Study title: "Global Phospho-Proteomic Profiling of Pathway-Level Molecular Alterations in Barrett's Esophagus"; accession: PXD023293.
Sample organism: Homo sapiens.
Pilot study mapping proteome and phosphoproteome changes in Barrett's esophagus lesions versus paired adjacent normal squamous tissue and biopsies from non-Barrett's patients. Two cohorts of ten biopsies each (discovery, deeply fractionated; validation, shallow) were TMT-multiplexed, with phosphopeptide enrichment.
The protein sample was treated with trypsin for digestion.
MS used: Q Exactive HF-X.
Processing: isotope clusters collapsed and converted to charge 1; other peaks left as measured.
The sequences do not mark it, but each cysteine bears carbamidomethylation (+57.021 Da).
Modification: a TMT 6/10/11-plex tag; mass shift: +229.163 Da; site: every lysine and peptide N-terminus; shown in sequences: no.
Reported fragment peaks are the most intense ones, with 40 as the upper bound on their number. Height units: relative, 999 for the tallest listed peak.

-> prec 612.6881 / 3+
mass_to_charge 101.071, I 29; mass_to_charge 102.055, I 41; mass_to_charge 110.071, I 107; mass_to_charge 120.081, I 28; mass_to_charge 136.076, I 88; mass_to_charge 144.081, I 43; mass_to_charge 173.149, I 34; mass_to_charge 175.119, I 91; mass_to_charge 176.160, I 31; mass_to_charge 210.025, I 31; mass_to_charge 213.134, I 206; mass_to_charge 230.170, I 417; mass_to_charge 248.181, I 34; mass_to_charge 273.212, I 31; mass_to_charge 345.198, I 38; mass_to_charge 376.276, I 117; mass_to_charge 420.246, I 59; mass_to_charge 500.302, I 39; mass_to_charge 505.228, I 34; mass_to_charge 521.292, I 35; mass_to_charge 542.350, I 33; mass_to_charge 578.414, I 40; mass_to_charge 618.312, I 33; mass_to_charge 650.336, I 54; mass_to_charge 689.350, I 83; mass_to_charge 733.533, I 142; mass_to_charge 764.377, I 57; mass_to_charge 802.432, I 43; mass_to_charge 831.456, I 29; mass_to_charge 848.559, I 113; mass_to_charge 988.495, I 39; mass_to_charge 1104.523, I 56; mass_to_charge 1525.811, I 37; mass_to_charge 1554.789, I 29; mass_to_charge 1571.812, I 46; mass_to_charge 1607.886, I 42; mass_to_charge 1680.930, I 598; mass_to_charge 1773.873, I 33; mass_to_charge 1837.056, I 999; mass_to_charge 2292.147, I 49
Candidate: N(+0.98)CLALADDKK - high
Modified residues: deamidation on N1; Elemental formula: C71[13C]12H141N16[15N]3O24S; Mass error: -0.4 ppm; From protein: Core histone macro-H2A.1 (MACROH2A1, O75367); Protein's organism: Homo sapiens; Observed mass: 1835.042 Da; Stretches of unproven order: A6-D7
Labelled peaks:
m/z 230.170: intact tag
m/z 733.533: y2
m/z 376.276: y1
m/z 848.559: y3
m/z 689.350: b4
m/z 802.432: b5
m/z 988.495: b7
m/z 345.198: b1
m/z 505.228: b2
m/z 618.312: b3